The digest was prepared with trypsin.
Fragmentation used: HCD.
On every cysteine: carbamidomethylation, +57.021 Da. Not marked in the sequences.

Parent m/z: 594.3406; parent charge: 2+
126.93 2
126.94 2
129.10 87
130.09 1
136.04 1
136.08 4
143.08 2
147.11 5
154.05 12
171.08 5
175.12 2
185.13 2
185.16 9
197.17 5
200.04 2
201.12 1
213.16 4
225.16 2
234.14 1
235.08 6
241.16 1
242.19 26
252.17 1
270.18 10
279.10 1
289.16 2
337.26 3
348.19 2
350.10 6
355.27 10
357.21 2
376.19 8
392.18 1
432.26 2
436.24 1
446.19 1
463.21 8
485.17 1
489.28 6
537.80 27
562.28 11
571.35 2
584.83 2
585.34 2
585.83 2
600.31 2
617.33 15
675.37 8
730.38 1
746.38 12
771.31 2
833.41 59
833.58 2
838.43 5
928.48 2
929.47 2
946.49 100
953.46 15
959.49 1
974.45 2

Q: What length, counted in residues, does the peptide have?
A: Residues: 11.

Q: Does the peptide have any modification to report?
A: No.

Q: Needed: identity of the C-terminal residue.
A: It is arginine (R).

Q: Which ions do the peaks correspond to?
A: 175.12 y1 | 289.16 y3 | 376.19 y4 | 489.28 y5 | 617.33 y6 | 746.38 y7 | 833.41 y8 | 946.49 y9 | 537.80 y10++ | 242.19 b2 | 355.27 b3 | 571.35 b5 | 600.31 y6-NH3 | 928.48 y9-H2O | 929.47 y9-NH3 | 225.16 b2-NH3 | 337.26 b3-H2O | 585.34 parent-H2O++ | 585.83 parent-NH3++ | 201.12 int. LS

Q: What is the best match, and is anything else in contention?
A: LKLSEQLSGGR (99%)

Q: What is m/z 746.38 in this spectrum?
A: mz=746.38; ion=y7; description=the last 7 residues (EQLSGGR), charge 1+

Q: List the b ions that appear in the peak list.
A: b2, b3 and b5.

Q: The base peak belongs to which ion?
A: m/z: 946.49 | Ion: y9 | Description: the last 9 residues (LSEQLSGGR), charge 1+